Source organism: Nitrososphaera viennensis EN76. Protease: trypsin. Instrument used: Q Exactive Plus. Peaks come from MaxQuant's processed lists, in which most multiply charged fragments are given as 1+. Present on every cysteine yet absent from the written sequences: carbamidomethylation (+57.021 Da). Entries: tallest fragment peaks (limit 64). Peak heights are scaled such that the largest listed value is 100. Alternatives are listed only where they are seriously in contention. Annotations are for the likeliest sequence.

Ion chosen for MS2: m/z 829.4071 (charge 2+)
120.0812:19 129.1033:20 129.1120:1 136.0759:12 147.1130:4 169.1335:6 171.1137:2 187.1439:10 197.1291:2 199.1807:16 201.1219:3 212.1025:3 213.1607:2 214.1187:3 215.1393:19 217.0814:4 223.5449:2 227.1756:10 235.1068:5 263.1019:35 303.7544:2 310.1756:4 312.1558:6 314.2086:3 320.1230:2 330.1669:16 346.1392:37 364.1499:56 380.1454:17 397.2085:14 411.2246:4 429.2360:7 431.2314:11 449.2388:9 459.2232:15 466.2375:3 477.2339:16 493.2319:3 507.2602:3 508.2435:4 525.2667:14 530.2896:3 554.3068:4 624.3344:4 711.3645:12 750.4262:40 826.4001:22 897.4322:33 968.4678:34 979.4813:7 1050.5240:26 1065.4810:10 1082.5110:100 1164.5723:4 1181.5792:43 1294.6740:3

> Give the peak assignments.
  147.1130 y1 +K
  310.1756 y2 +Y
  397.2085 y3 +S
  525.2667 y4 +Q
  624.3344 y5 +V
  711.3645 y6 +S
  826.4001 y7 +D
  897.4322 y8 +A
  968.4678 y9 +A
  1082.5110 y10 +N
  1181.5792 y11 +V
  1294.6740 y12 +L
  263.1019 b2 +FD
  364.1499 b3 +T
  477.2339 b4 +L
  129.1033 y1-H2O
  507.2602 y4-H2O
  508.2435 y4-NH3
  1065.4810 y10-NH3
  346.1392 b3-H2O
  459.2232 b4-H2O
  235.1068 a2
  449.2388 a4
  187.1439 TL-CO internal
  197.1291 TL-H2O internal
  213.1607 LV internal
  214.1187 VN internal
  215.1393 TL internal
  217.0814 DT internal
  312.1558 DTL-H2O internal
  314.2086 TLV internal
  330.1669 DTL internal
  429.2360 DTLV internal
  120.0812 imm. F
  136.0759 imm. Y

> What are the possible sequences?
1. FDTLVNAADSVQSYK (prob. 99%)